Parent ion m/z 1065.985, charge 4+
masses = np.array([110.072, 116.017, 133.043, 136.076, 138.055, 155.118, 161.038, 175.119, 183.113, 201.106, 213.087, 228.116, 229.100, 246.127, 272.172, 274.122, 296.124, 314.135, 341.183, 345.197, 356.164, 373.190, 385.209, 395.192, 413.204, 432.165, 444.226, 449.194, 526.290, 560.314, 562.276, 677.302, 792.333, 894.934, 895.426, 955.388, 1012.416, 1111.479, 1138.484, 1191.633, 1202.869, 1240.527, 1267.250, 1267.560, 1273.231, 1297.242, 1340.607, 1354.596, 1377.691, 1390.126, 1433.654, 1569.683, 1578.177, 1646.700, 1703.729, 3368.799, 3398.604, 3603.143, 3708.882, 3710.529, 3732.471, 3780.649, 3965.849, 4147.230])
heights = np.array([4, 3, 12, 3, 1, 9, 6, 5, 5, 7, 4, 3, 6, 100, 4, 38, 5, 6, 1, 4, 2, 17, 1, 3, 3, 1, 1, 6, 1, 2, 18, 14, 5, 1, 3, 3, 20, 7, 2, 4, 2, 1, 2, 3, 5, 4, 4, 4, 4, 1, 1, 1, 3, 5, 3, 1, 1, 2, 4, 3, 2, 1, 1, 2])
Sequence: C(+57.02)IVAPDTVIHC(+57.02)EGEPIKREDEEESLNEVGYDDIGGC(+57.02)R
Chance of being right: 0.90
Could also be: none
Formula: C176H278N50O67S3 | Bond coverage: 16 of 36 | Organism: Homo sapiens | Observed mass: 4259.911 Da | Order taken from the database: C1-I2, P5-I9, C11-E12, G13-E14, P15-N26, G34-C36
Fragment annotation: 110.072 imm H | 133.043 a1 | 136.076 imm Y | 175.119 y1 | 213.087 int PD | 246.127 a2 | 274.122 b2 | 296.124 int PDT-H2O | 314.135 int PDT | 345.197 a3 | 373.190 b3 | 413.204 int PDTV | 432.165 y4-NH3 | 444.226 b4 | 449.194 y4 | 526.290 int PDTVI | 562.276 y5 | 677.302 y6 | 792.333 y7 | 955.388 y8 | 1012.416 y9 | 1111.479 y10 | 1240.527 y11 | 1273.231 y33³⁺ | 1340.607 y23²⁺ | 1433.654 y25²⁺ | 1569.683 y27-NH3²⁺ | 1578.177 y27²⁺ | 1646.700 y28²⁺

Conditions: The sample comes from Homo sapiens. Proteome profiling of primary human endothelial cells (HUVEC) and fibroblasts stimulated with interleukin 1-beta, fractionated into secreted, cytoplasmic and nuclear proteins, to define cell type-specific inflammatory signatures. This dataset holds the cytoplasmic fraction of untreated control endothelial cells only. Experimental condition: strain: HUVEC (primary human umbilical vein endothelial cells); material: endothelial cells; extract: cytoplasmic protein fraction; treatment: untreated control; method: Q Exactive, data-dependent acquisition, label-free. These are HCD spectra.